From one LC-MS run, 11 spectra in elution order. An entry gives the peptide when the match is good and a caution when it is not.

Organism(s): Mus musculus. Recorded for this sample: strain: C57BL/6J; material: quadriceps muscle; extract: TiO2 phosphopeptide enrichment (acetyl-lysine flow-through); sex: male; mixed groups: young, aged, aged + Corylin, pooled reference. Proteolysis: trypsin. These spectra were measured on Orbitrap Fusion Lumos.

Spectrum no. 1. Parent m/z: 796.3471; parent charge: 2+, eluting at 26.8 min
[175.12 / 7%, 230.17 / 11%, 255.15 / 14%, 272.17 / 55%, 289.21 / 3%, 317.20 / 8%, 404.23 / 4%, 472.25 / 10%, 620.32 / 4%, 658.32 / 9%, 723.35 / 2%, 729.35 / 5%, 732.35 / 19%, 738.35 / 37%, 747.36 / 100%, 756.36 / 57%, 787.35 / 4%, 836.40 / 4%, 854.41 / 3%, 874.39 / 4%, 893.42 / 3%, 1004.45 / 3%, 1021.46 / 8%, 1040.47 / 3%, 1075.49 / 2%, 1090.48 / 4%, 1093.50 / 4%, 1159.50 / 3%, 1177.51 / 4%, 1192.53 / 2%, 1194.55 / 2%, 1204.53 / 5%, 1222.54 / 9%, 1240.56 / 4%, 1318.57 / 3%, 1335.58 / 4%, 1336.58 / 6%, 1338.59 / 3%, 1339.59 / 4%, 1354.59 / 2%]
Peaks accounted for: 175.12 is y1 | 272.17 is y2 | 472.25 is y4 | 658.32 is y6 | 317.20 is b1 | 404.23 is b2 | 255.15 is y2-NH3 | 1090.48 is y10-H3PO4 | 1177.51 is y11-H3PO4 | 620.32 is b4-H2O | 836.40 is b6-H3PO4 | 893.42 is b7-H3PO4 | 1093.50 is b9-H3PO4 | 1222.54 is b10-H3PO4 | 289.21 is a1 | 747.36 is precursor-H3PO4++ | 230.17 is tag ion
ID: [TMT6plex]-SSSFS[Phospho]Q[Deamidated]GEAEPR
Estimated confidence: 0.80
Measured neutral mass: 1590.680 Da

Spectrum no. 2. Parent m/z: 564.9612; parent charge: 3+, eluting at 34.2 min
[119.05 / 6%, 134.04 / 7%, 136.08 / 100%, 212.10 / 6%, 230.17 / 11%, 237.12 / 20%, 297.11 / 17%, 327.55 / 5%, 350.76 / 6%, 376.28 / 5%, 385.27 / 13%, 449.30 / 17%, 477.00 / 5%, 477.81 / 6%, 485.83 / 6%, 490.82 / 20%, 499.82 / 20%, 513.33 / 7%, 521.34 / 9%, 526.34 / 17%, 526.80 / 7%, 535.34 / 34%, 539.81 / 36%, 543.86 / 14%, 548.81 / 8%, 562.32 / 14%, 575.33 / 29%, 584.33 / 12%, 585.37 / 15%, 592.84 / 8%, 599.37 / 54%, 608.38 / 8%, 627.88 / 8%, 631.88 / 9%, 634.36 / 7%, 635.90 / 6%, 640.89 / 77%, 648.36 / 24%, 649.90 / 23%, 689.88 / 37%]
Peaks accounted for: 134.04 is y1 | 297.11 is y2 | 350.76 is b2++ | 548.81 is b5++ | 584.33 is b6++ | 648.36 is b7++ | 385.27 is b3-H3PO4++ | 449.30 is b4-H3PO4++ | 499.82 is b5-H3PO4++ | 539.81 is b5-H2O++ | 535.34 is b6-H3PO4++ | 575.33 is b6-H2O++ | 599.37 is b7-H3PO4++ | 649.90 is b8-H3PO4++ | 689.88 is b8-H2O++ | 136.08 is immonium Y | 230.17 is tag ion
ID: [TMT6plex]-K[TMT6plex]IS[Phospho]QTAQTYD
Estimated confidence: 0.99
PTMs: a TMT 6/10/11-plex tag on the N-terminus, a TMT 6/10/11-plex tag on K1 and phosphorylation on S3; Calculated mass: 1691.8537 Da; Measured neutral mass: 1691.862 Da

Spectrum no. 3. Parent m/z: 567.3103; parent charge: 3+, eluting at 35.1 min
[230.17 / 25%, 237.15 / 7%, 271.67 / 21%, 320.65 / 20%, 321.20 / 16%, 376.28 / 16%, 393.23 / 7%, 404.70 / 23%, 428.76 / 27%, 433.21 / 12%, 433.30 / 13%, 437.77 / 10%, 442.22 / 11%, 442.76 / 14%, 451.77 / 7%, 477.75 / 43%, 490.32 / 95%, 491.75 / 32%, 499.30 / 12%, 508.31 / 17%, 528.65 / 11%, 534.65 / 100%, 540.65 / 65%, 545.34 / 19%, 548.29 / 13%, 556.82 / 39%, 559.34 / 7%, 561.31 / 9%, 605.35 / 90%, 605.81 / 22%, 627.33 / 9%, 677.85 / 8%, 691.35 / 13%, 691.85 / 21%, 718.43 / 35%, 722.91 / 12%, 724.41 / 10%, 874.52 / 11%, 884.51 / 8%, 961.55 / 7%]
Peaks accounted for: 376.28 is y1 | 433.30 is y2 | 490.32 is y3 | 605.35 is y4 | 718.43 is y5 | 874.52 is y7 | 961.55 is y8 | 237.15 is b2++ | 320.65 is b3++ | 442.22 is b6++ | 491.75 is b7++ | 548.29 is b8++ | 605.81 is b9++ | 271.67 is b3-H3PO4++ | 321.20 is b4-H3PO4++ | 404.70 is b5-H2O++ | 393.23 is b6-H3PO4++ | 433.21 is b6-H2O++ | 884.51 is b7-H3PO4 | 442.76 is b7-H3PO4++ | 499.30 is b8-H3PO4++ | 556.82 is b9-H3PO4++ | 534.65 is precursor-H3PO4+++ | 561.31 is precursor-H2O+++ | 230.17 is tag ion
ID: [TMT6plex]-SRS[Phospho]VSGVLN[Deamidated]GGK[TMT6plex]
Estimated confidence: 0.90
PTMs: a TMT 6/10/11-plex tag on the N-terminus, phosphorylation on S3, deamidation on N9 and a TMT 6/10/11-plex tag on K12; Calculated mass: 1698.9071 Da; Measured neutral mass: 1698.909 Da

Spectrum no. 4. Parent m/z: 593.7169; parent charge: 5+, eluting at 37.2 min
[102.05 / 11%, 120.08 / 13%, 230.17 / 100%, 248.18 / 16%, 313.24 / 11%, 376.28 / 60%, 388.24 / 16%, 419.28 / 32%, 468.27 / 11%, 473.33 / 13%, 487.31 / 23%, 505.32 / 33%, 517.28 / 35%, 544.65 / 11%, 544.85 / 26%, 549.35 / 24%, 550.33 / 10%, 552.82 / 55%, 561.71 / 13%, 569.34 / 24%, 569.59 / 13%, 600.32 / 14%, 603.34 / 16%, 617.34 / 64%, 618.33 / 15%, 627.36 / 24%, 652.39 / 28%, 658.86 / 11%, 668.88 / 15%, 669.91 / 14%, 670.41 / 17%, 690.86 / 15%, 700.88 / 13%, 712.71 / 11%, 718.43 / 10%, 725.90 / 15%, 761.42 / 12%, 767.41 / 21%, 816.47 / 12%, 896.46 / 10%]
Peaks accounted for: 376.28 is y1 | 505.32 is y2 | 652.39 is y3 | 388.24 is b2 | 517.28 is b3 | 618.33 is b4 | 552.82 is b6++ | 617.34 is b7++ | 690.86 is b8++ | 487.31 is y2-H2O | 600.32 is b4-H2O | 102.05 is immonium E | 120.08 is immonium F | 230.17 is tag ion
ID: [TMT6plex]-SAETEK[TMT6plex]EM[Oxidation]ANMK[TMT6plex]EEFEK[TMT6plex] with an M+1 precursor
Estimated confidence: 0.75
Alternatives: [TMT6plex]-SAETEK[TMT6plex]EMANM[Oxidation]K[TMT6plex]EEFEK[TMT6plex] with an M+1 precursor (0.20); [TMT6plex]-SAETEK[TMT6plex]EM[Oxidation]AN[Deamidated]MK[TMT6plex]EEFEK[TMT6plex] (0.05)
Measured neutral mass: 2963.548 Da (M+1 peak)

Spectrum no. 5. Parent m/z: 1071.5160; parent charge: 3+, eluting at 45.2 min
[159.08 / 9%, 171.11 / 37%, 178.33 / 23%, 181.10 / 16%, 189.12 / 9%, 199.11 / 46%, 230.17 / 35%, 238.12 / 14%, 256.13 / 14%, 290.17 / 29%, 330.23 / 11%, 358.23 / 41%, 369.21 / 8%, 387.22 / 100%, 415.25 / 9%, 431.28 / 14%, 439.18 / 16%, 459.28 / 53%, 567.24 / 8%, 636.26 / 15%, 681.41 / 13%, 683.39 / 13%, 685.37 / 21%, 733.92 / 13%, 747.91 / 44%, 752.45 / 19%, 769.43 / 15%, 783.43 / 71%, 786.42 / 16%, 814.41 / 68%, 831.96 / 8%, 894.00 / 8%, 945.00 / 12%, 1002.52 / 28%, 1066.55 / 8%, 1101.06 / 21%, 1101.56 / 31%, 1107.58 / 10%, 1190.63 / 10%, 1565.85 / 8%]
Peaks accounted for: 189.12 is y2 | 290.17 is y3 | 387.22 is y4 | 358.23 is b1 | 459.28 is b2 | 685.37 is b4 | 814.41 is b5 | 683.39 is b8++ | 747.91 is b9++ | 1565.85 is b10 | 783.43 is b10++ | 831.96 is b11++ | 945.00 is b13++ | 1002.52 is b14++ | 1066.55 is b15++ | 171.11 is y2-H2O | 369.21 is y4-H2O | 1101.06 is b16-H3PO4++ | 330.23 is a1 | 431.28 is a2 | 786.42 is a5 | 159.08 is int. TG | 181.10 is int. TP-H2O | 199.11 is int. TP | 238.12 is int. PTG-H2O | 256.13 is int. PTG | 439.18 is int. PPED | 567.24 is int. PPEDQ | 681.41 is int. EPPK[TMT6plex] | 752.45 is int. PPK[TMT6plex]EA | 230.17 is tag ion | 1101.56 is b16-H3PO4++ M+1
ID: [TMT6plex]-QTPEEPPK[TMT6plex]EAPPEDQS[Phospho]PTAEEPTGI
Estimated confidence: 0.95
PTMs: a TMT 6/10/11-plex tag on the N-terminus, a TMT 6/10/11-plex tag on K8 and phosphorylation on S16; Calculated mass: 3211.5215 Da; Measured neutral mass: 3211.526 Da

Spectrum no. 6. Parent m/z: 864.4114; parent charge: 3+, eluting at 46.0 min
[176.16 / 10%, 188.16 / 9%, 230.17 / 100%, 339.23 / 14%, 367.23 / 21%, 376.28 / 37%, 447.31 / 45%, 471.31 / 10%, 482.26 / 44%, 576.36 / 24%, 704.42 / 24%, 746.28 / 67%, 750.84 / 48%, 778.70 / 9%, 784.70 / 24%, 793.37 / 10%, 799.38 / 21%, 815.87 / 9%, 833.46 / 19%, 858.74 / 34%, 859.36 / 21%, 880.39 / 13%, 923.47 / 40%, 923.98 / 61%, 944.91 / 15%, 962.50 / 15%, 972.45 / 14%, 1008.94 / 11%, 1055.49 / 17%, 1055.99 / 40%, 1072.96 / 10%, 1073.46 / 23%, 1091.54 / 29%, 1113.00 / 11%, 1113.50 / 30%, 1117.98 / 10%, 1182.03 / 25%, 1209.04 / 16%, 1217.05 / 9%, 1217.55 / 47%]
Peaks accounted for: 376.28 is y1 | 447.31 is y2 | 576.36 is y3 | 704.42 is y4 | 833.46 is y5 | 962.50 is y6 | 1091.54 is y7 | 923.47 is y13++ | 1055.49 is y15++ | 1113.00 is y16++ | 367.23 is b1 | 482.26 is b2 | 746.28 is b4 | 859.36 is b5 | 972.45 is b6 | 750.84 is b10++ | 1072.96 is b15++ | 339.23 is a1 | 858.74 is precursor-NH3+++ | 230.17 is tag ion | 923.98 is y13++ M+1 | 1055.99 is y15++ M+1 | 1073.46 is b15++ M+1
ID: [TMT6plex]-HDC[Methylthio]DLLREQDEEEQEAK[TMT6plex]
Estimated confidence: 0.75
Measured neutral mass: 2590.212 Da

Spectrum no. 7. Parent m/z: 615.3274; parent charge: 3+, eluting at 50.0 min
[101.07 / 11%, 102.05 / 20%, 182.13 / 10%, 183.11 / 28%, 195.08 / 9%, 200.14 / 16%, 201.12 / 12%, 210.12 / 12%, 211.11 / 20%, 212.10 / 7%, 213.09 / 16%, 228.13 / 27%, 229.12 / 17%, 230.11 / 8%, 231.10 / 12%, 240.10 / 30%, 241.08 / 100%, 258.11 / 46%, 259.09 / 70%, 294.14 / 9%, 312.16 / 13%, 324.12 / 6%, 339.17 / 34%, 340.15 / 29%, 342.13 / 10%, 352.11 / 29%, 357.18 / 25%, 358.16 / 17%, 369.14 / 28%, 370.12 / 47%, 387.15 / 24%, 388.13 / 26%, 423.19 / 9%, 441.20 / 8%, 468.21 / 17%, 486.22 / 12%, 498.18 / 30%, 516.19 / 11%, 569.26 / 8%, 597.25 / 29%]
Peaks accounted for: 101.07 is immonium Q | 102.05 is immonium E
ID: [TMT6plex]-QLVEEELDRAQER
Estimated confidence: 0.60
Measured neutral mass: 1842.960 Da

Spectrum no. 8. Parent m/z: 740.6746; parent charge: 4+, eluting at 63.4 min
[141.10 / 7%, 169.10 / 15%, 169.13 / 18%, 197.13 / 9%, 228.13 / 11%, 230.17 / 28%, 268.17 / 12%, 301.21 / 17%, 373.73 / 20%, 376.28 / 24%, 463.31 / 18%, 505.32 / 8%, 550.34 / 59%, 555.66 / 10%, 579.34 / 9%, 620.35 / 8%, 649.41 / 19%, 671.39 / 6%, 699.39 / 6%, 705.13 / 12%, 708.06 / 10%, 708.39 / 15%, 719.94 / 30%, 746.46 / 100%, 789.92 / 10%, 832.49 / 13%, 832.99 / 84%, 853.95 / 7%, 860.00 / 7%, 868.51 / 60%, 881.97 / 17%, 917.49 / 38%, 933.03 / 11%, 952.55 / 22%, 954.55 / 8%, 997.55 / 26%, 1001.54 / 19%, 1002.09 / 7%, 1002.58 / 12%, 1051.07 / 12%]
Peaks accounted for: 376.28 is y1 | 463.31 is y2 | 550.34 is y3 | 649.41 is y4 | 746.46 is y5 | 373.73 is y5++ | 301.21 is b1 | 789.92 is b10++ | 881.97 is b12++ | 917.49 is b13++ | 1001.54 is b15++ | 1051.07 is b16++ | 832.99 is b12-H3PO4++ | 868.51 is b13-H3PO4++ | 952.55 is b15-H3PO4++ | 1002.09 is b16-H3PO4++ | 141.10 is int. AP-CO | 169.10 is int. AP | 169.13 is int. PV-CO | 197.13 is int. PV | 268.17 is int. PAV | 699.39 is int. PK[TMT6plex]EN[Deamidated] | 230.17 is tag ion | 1002.58 is b16-H3PO4++ M+1
ID: [TMT6plex]-APS[Phospho]TTIPK[TMT6plex]EN[Deamidated]LAAPAVLPVSSK[TMT6plex]
Estimated confidence: 0.90
PTMs: a TMT 6/10/11-plex tag on the N-terminus, phosphorylation on S3, a TMT 6/10/11-plex tag on K8, deamidation on N10 and a TMT 6/10/11-plex tag on K22; Calculated mass: 2958.6651 Da; Measured neutral mass: 2958.669 Da

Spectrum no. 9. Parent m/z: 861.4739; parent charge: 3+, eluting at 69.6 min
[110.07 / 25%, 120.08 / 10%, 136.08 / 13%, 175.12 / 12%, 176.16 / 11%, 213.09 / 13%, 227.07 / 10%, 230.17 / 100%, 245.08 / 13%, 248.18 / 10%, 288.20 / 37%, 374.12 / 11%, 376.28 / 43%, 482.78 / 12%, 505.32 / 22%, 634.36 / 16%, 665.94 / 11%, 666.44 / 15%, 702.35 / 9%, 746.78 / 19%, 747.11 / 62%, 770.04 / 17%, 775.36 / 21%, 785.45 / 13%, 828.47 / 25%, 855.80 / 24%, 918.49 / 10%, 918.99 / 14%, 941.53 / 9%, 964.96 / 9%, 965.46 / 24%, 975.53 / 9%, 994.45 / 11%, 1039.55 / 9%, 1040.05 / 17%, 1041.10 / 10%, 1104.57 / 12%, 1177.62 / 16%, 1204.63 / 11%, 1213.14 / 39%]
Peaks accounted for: 376.28 is y1 | 505.32 is y2 | 634.36 is y3 | 665.94 is y7++ | 702.35 is b3 | 994.45 is b5 | 918.49 is b10++ | 1039.55 is b12++ | 855.80 is precursor-NH3+++ | 136.08 is immonium Y | 230.17 is tag ion | 666.44 is y7++ M+1 | 918.99 is b10++ M+1 | 1040.05 is b12++ M+1
ID: [TMT6plex]-EDK[Succinyl]YEEEIK[TMT6plex]LLEEK[TMT6plex]
Estimated confidence: 0.80
Measured neutral mass: 2581.400 Da

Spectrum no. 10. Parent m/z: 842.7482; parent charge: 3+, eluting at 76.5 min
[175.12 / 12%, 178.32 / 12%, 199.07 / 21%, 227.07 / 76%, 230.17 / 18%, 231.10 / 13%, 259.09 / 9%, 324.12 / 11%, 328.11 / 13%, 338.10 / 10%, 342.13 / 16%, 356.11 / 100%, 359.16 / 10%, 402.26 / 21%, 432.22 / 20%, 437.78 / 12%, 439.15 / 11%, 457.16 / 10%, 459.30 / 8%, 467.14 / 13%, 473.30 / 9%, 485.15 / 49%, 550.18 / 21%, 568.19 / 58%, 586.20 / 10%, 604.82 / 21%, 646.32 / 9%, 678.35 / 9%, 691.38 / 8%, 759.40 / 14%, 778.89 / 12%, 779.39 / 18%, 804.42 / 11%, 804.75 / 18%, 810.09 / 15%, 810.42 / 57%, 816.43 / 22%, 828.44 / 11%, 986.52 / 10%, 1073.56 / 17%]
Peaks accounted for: 175.12 is y1 | 432.22 is y3 | 402.26 is b3-H3PO4++ | 437.78 is b4-H3PO4++ | 473.30 is b5-H3PO4++ | 604.82 is b7-H3PO4++ | 678.35 is b8-H3PO4++ | 778.89 is b10-H3PO4++ | 230.17 is tag ion | 779.39 is b10-H3PO4++ M+1
ID: [TMT6plex]-K[TMT6plex]FS[Phospho]AAC[Methylthio]NFSNILVNQER with an M+1 precursor
Estimated confidence: 0.45
Alternatives: [TMT6plex]-K[TMT6plex]FSAAC[Methylthio]NFS[Phospho]NILVN[Deamidated]QER (0.05)
Measured neutral mass: 2525.223 Da (M+1 peak)

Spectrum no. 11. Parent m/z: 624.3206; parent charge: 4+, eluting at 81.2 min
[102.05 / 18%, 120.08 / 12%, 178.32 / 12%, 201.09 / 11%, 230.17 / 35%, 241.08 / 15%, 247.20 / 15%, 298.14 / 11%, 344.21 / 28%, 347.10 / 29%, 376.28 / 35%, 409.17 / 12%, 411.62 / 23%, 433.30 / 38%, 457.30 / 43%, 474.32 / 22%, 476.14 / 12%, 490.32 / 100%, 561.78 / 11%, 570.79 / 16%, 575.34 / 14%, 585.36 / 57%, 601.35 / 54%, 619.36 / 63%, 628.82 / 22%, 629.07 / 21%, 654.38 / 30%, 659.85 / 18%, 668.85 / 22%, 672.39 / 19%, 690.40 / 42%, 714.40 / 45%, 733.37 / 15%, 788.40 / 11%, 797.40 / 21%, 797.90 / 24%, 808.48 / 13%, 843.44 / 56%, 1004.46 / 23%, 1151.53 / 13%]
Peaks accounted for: none
ID: not identified
Measured neutral mass: 2493.253 Da